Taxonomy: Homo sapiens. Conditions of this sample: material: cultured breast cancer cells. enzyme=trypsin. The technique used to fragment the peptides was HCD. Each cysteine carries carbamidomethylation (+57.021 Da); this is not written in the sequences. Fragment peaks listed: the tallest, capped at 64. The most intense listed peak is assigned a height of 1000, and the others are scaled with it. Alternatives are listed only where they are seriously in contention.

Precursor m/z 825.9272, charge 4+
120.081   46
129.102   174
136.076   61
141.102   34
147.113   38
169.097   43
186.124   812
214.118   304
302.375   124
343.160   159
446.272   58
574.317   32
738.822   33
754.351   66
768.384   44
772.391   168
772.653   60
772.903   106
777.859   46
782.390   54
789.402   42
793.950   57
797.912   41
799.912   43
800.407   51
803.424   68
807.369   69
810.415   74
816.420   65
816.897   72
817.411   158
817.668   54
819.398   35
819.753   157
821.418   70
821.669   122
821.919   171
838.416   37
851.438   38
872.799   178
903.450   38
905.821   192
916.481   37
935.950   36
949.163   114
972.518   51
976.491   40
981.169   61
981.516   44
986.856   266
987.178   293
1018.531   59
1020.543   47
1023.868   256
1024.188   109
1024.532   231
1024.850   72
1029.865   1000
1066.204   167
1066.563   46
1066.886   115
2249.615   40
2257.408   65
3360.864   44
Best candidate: NVENEVSTLKDQLEDLKKVSQNSQLANEK
Confidence: strong
Modifications: none
Elemental formula: C138H234N40O53
Monoisotopic mass: 3299.6845 Da
Share of listed intensity explained: 55%
Cleavages seen: 11 of 28
Source protein: Rho-associated protein kinase 1 (ROCK1, Q13464)
Protein positions: 511-539
Measured neutral mass: 3299.680 Da
Peak identities:
- y1, 147.113
- y5, 574.317
- y7, 789.402
- y8, 903.450
- y14(2+), 793.950
- y17(2+), 972.518
- y23(3+), 872.799
- y24(3+), 905.821
- y26(3+), 986.856
- y27(3+), 1029.865
- y27(4+), 772.653
- b2, 214.118
- b3, 343.160
- b14(2+), 800.407
- y1-18, 129.102
- y7-17, 772.391
- a2, 186.124
- precursor-18(4+), 821.418
- precursor-17(4+), 821.669
- y27(4+)+i, 772.903
- precursor-17(4+)+i, 821.919